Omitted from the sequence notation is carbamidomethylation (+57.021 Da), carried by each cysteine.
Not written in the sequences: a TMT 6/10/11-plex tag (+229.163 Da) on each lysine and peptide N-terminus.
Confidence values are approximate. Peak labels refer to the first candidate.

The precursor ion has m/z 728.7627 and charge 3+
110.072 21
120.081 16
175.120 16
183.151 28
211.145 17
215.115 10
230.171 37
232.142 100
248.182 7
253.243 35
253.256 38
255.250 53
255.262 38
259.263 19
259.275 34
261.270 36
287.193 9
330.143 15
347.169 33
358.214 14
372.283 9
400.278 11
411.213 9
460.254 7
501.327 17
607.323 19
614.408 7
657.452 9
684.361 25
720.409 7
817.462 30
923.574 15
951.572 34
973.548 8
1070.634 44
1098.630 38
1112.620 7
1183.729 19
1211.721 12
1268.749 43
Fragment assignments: immonium F = 120.081 | y(1) = 175.120 | PI-CO internal = 183.151 | PI internal = 211.145 | y(2)-NH3 = 215.115 | whole tag = 230.171 | y(2) = 232.142 | y(3)-NH3 = 330.143 | y(3) = 347.169 | PIF internal = 358.214 | y(4) = 460.254 | y(5) = 607.323 | y(6) = 720.409 | y(7) = 817.462 | a(4) = 923.574 | b(4) = 951.572 | y(9) = 973.548 | a(6) = 1183.729 | b(6) = 1211.721 | b(7) = 1268.749
Possible sequences:
1) KYSNFLGVPIFLN[Deamidated]GR: high
PTMs: deamidation on N13; Formula: C98[13C]8H164N22[15N]2O25; Error: +7.1 ppm; Share of listed intensity explained: 51%; Bond coverage: 10 of 14; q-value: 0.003; Neutral mass: 2183.266 Da

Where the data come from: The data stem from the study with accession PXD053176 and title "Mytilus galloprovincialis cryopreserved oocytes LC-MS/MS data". Source organism: Mytilus galloprovincialis. Conditions of this sample: material: oocytes; multiplexed conditions: seawater control, DMSO 1.5 M, ethylene glycol 1.5 M, each cryoprotectant with flash freezing or monitored slow freezing; fraction: 8. Proteins were subjected to digestion with trypsin. Note that the instrument was LTQ Orbitrap Elite.